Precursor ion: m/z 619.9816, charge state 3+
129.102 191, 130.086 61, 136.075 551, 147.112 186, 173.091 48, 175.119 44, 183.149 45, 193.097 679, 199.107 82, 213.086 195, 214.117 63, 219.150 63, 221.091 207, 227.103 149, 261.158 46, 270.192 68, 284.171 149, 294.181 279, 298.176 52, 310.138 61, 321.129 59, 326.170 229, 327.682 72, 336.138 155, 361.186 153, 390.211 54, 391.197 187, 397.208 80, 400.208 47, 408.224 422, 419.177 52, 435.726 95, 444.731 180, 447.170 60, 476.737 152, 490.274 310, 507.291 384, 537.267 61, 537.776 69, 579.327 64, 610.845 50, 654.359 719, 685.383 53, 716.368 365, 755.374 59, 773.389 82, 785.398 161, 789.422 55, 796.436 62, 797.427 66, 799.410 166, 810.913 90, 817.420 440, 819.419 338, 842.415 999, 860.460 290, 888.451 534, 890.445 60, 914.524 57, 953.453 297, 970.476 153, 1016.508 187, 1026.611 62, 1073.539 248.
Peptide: GYLRPETAQGMFVNFK
Chance of being right: 99%
PTMs: none
Elemental formula: C85H128N22O23S
Theoretical neutral mass: 1856.9243 Da
Source protein: Glycine--tRNA ligase (NEZAVI_LOCUS5821, A0A9P0H530)
Position in protein: 291-306
Observed mass: 1856.923 Da
Labelled peaks: 129.10 -> y1-H2O, 130.09 -> y1-NH3, 136.08 -> Y immonium, 147.11 -> y1, 173.09 -> internal-TA, 193.10 -> a2, 199.11 -> internal-PE-CO, 214.12 -> internal-VN, 221.09 -> b2, 227.10 -> internal-PE, 270.19 -> internal-LR, 294.18 -> y2, 327.68 -> y5++, 336.14 -> internal-GMF, 361.19 -> internal-FVN, 390.21 -> y3-H2O, 391.20 -> y3-NH3, 400.21 -> b7-H2O++, 408.22 -> y3, 435.73 -> b8-H2O++, 444.73 -> b8++, 490.27 -> b4, 507.29 -> y4, 537.27 -> b10++, 654.36 -> y5, 716.37 -> b6, 785.40 -> y6, 789.42 -> a7, 799.41 -> b7-H2O, 810.91 -> y14-NH3++, 817.42 -> b7, 819.42 -> y14++, 842.42 -> y7, 860.46 -> a8, 888.45 -> b8, 953.45 -> y8-NH3, 970.48 -> y8, 1016.51 -> b9, 1073.54 -> b10

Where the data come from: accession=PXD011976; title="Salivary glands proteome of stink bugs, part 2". The sample was obtained from Nezara viridula. Experimental condition: material: salivary glands; sex and stage: mature female; extract: soluble protein extract, trypsin digest. Proteins were subjected to digestion with trypsin. Spectrometer: Q Exactive Plus.